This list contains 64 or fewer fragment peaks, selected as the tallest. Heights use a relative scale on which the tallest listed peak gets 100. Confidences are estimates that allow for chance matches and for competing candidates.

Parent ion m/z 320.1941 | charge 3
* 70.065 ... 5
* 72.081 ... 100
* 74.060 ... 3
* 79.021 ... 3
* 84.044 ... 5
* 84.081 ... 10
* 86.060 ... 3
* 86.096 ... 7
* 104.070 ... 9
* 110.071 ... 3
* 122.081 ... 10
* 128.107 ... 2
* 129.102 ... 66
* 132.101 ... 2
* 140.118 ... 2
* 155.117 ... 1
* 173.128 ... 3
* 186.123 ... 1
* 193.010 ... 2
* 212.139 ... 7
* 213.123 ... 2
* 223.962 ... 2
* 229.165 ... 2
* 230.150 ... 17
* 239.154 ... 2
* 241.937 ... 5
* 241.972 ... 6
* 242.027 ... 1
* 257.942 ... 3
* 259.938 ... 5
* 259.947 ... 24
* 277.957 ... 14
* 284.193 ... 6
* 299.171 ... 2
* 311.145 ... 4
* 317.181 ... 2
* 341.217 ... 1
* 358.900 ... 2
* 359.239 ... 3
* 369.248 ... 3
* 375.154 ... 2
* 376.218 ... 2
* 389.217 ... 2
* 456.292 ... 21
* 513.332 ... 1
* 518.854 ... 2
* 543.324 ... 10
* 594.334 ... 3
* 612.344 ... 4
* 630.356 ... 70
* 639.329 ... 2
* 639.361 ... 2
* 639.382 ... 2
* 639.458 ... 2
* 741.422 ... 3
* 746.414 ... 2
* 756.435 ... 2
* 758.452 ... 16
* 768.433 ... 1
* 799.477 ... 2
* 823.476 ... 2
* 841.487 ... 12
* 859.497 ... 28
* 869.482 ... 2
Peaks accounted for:
* 132.101 = y1 +L
* 359.239 = y3 +RA
* 456.292 = y4 +P
* 543.324 = y5 +S
* 630.356 = y6 +S
* 758.452 = y7 +K
* 859.497 = y8 +T
* 756.435 = b7
* 612.344 = y6-18
* 741.422 = y7-17
* 841.487 = y8-18
* 173.128 = a2
* 212.139 = int. TK-18
* 230.150 = int. TK
* 299.171 = int. TKS-18
* 317.181 = int. TKS
* 70.065 = immonium P
* 72.081 = immonium V
* 74.060 = immonium T
* 84.081 = immonium K-17
* 86.096 = immonium L/I
Candidate sequences:
#1 VTKSSPRAL (very strong)
Mods: none
Calculated monoisotopic mass: 957.5607 Da
Error: -0.3 ppm
Bond coverage: 8 of 8
Source protein: FH1/FH2 domain-containing protein 1 (FHOD1, Q9Y613)
Position in protein: 1115-1123
Organism: Homo sapiens
Neutral mass: 957.560 Da
Order not shown by the fragments: none

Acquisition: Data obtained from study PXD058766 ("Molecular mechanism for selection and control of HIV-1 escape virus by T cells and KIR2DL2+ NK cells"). Species listed for the study: Homo sapiens and Human immunodeficiency virus 1. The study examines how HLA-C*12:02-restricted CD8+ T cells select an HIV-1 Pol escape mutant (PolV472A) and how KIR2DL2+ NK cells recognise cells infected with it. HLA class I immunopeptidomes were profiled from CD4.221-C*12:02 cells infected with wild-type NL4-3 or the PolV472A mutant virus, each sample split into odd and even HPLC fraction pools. Conditions of this sample: strain: CD4.221-C*12:02; material: B lymphoblastoid cells; treatment: HIV-1 NL4-3 infection; genotype: virus wild type; time: 3 days post infection; extract: HLA class I peptides (W6/32 immunoprecipitation); fraction: even fraction pool. No digest: the peptides were measured without adding a protease. Analysis was carried out on Q Exactive HF.